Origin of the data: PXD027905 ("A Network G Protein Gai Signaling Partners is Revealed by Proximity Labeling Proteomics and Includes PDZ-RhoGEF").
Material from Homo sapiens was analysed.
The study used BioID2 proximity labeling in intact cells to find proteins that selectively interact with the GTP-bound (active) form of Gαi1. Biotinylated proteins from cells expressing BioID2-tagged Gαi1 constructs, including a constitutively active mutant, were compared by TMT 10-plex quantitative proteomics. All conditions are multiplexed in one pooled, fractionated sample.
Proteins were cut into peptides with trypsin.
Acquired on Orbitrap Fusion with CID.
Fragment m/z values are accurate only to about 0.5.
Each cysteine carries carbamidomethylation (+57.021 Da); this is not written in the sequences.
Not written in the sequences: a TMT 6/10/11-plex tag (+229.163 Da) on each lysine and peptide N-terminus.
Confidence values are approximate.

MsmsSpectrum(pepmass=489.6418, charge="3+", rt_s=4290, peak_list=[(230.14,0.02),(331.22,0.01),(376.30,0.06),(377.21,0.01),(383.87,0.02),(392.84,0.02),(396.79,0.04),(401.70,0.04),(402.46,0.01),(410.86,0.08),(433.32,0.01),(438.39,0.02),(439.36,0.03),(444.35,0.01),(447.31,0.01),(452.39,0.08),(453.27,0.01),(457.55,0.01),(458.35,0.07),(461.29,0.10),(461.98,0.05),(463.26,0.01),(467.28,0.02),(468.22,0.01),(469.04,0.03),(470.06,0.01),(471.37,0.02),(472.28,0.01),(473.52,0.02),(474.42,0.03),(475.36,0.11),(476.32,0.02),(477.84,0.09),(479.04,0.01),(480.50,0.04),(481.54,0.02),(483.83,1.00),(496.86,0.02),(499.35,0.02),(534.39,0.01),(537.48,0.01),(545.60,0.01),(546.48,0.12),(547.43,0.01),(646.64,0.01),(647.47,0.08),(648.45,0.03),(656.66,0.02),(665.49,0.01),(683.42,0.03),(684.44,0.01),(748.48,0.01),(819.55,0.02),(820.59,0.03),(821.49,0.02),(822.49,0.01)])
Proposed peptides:
1. GIVPSHTAVK | high
PTMs: only the fixed ones
Chemical formula: C61[13C]8H117N15[15N]2O17
Monoisotopic mass: 1465.9022 Da
Precursor error: +0.9 ppm
Source protein: Microtubule-actin cross-linking factor 1, isoforms 1/2/3/4/5 (MACF1, Q9UPN3)
Residues: 2320-2329
Protein's organism: Homo sapiens
Order taken from the database: G1-V3, P4-S5
Fragment ions:
- y1, 376.30
- y1 iso1, 377.21
- y5-H2O++, 383.87
- y5++, 392.84
- b6++, 410.86
- b7-H2O++, 452.39
- y2-NH3, 458.35
- b7++, 461.29
- y2, 475.36
- y2 iso1, 476.32
- p-H2O+++, 483.83
- b8++, 496.86
- b3, 499.35
- y3 or b9++, 546.48
- y4, 647.47
- y4 iso1, 648.45
- b5, 683.42
- b5 iso1, 684.44
- b6, 820.59
- b6 iso1, 821.49